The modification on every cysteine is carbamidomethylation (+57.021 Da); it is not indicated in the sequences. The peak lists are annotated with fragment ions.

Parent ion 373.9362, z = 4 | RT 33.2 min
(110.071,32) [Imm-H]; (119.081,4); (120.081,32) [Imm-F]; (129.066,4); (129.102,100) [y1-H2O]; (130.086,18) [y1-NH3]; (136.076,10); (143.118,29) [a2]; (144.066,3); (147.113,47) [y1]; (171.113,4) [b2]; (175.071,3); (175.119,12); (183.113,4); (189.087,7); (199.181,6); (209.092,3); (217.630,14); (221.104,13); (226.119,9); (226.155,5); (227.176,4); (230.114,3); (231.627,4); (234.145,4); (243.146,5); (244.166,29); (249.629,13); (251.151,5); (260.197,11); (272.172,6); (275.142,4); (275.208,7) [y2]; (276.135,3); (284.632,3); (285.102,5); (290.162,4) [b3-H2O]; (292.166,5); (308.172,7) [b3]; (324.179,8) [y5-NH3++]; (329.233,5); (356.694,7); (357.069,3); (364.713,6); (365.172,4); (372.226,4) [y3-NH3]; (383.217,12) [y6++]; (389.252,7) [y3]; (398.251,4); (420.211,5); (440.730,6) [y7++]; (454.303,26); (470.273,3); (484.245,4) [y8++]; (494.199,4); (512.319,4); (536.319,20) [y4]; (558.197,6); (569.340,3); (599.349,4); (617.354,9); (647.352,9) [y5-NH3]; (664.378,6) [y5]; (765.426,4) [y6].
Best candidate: GLHM(+15.99)ASDTQFNKK - firm, 99%
Modifications: oxidation on M4; Theoretical neutral mass: 1491.7140 Da; Matched intensity: 55%; Backbone bonds with an ion: 10 of 12; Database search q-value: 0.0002

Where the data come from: Cleaved with trypsin. Spectra from Orbitrap Exploris 480, fragmentation method HCD.